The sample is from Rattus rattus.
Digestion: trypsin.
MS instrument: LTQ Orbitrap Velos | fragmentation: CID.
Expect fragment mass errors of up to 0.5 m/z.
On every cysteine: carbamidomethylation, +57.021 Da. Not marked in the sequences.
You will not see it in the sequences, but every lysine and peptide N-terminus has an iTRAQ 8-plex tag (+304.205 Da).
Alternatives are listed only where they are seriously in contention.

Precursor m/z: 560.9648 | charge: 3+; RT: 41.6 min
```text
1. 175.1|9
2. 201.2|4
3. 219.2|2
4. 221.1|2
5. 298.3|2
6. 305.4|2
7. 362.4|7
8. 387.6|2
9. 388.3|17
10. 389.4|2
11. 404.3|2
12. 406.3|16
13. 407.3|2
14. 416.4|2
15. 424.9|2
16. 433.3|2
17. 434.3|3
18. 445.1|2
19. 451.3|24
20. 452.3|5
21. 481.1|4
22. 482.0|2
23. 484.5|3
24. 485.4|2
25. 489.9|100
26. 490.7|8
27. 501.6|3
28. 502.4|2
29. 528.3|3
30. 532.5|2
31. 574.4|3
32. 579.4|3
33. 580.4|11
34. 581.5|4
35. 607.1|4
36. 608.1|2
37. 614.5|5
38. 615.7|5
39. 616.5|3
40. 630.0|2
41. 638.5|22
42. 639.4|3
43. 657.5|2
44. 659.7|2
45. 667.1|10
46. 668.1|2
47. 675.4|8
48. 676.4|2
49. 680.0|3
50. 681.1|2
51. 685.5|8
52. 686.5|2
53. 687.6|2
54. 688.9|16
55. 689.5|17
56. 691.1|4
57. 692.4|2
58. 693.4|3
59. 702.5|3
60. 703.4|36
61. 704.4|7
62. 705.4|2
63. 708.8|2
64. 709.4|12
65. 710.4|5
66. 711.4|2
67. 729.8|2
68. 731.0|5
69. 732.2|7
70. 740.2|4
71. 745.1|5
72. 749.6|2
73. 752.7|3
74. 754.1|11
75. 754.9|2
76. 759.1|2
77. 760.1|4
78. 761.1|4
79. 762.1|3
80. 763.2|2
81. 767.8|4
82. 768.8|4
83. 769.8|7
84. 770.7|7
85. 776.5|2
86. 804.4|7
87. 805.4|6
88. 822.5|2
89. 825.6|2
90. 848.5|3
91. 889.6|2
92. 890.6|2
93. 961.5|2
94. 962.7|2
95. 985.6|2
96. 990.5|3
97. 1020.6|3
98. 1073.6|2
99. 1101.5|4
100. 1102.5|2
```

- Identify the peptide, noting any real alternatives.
  1. TPAEIREEFER 0.99

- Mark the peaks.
  - y(1), 175.1
- y(3), 451.3
- y(4), 580.4
- y(5), 709.4
- y(7)++, 489.9
- y(10)++, 638.5
- b(1), 406.3
- b(3), 574.4
- b(4), 703.4
- b(9)++, 689.5
- b(10)++, 754.1
- y(3)-NH3, 434.3
- b(1) isotope, 407.3
- y(3) isotope, 452.3
- y(4) isotope, 581.5
- b(4) isotope, 704.4
- y(5) isotope, 710.4

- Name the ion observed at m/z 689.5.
  Assignment for m/z 689.5: b(9)++, i.e. the first 9 residues (TPAEIREEF), charge 2+.

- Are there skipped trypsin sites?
  1, C-terminal to R6.

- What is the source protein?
  DnaJ homolog subfamily C member 11 (Dnajc11, A6IUF7, Rattus norvegicus), residues 99 to 109.

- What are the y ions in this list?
  y1, y3, y4, y5, y7 and y10.